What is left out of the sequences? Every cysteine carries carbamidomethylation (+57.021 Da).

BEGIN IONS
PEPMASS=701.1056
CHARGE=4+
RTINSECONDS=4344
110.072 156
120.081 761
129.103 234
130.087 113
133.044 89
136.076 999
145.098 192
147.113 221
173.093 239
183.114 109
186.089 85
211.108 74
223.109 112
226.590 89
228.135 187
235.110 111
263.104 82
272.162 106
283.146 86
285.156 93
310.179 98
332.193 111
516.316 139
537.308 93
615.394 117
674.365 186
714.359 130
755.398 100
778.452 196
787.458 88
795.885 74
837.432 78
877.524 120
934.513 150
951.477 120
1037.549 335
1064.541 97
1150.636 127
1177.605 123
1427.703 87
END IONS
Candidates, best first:
1. INAVIHEMGVFYSYNEFIHNLYK, confident
Modifications: none | Calculated monoisotopic mass: 2800.3683 Da | Protein match: Large ribosomal subunit protein bL20c (rpl20, P56794) | Protein positions: 65-87 | Order taken from the database: I1-N2, A3-V10, S13-Y14, N15-E16, N20-L21
Annotation:
110.072: immonium H
120.081: immonium F
129.103: y(1)-H2O
130.087: y(1)-NH3
136.076: immonium Y
147.113: y(1)
186.089: internal-NA
211.108: b(2)-NH3
228.135: b(2)
285.156: internal-NAV
310.179: y(2)
537.308: y(4)
674.365: y(5)
714.359: y(11)++
787.458: y(6)
795.885: y(12)++
934.513: y(7)
1064.541: b(10)
1177.605: y(9)
1427.703: y(11)

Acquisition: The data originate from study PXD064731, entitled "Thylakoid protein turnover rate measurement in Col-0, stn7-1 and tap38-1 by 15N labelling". The sample was sourced from Arabidopsis thaliana. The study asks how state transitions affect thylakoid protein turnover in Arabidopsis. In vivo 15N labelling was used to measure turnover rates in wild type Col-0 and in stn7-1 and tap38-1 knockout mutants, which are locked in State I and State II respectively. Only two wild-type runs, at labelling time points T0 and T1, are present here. The sample: strain: Col-0; genotype: wild type; treatment: 15N metabolic labelling. Digestion: trypsin. Data were collected with HCD fragmentation on Orbitrap Exploris 240.